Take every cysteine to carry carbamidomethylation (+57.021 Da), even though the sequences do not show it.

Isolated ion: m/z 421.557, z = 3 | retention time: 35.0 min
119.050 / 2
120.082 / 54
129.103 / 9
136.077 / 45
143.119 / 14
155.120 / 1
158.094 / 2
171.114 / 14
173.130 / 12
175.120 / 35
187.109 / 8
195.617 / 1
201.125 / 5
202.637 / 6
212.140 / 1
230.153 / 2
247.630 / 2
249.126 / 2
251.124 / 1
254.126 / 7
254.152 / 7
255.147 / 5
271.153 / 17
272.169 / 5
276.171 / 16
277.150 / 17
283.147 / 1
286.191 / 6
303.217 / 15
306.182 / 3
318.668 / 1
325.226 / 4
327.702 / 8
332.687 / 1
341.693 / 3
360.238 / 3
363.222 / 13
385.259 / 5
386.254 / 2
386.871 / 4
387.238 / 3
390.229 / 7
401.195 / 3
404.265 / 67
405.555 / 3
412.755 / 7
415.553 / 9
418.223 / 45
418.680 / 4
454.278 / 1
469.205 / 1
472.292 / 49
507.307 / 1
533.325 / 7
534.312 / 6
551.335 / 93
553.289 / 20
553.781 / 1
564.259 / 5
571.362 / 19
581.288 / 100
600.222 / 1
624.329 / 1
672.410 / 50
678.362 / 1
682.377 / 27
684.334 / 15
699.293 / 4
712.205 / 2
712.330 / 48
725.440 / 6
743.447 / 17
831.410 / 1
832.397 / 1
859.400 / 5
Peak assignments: 175.120 (y1) | 303.217 (y2) | 404.265 (y3) | 202.637 (y3++) | 551.335 (y4) | 276.171 (y4++) | 682.377 (y5) | 341.693 (y5++) | 271.153 (b2) | 418.223 (b3) | 581.288 (b4) | 712.330 (b5) | 859.400 (b6) | 158.094 (y1-NH3) | 286.191 (y2-NH3) | 386.254 (y3-H2O) | 387.238 (y3-NH3) | 533.325 (y4-H2O) | 534.312 (y4-NH3) | 332.687 (y5-H2O++) | 254.126 (b2-NH3) | 401.195 (b3-NH3) | 564.259 (b4-NH3) | 390.229 (a3) | 684.334 (a5) | 831.410 (a6) | 415.553 (precursor-H2O+++) | 212.140 (internal TK-H2O) | 230.153 (internal TK) | 249.126 (internal FT) | 120.082 (Imm-F) | 136.077 (Imm-Y)
Top candidate: NRFYMFTKR (99%)
Calculated monoisotopic mass: 1261.6390 Da | Matched intensity: 66% | From protein: Peptidylprolyl isomerase domain and WD repeat-containing protein 1 (PPWD1, Q96BP3) | Organism: Homo sapiens

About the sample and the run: The sample comes from Homo sapiens. Digestion of the proteins employed trypsin. For these spectra the fragmentation method was HCD.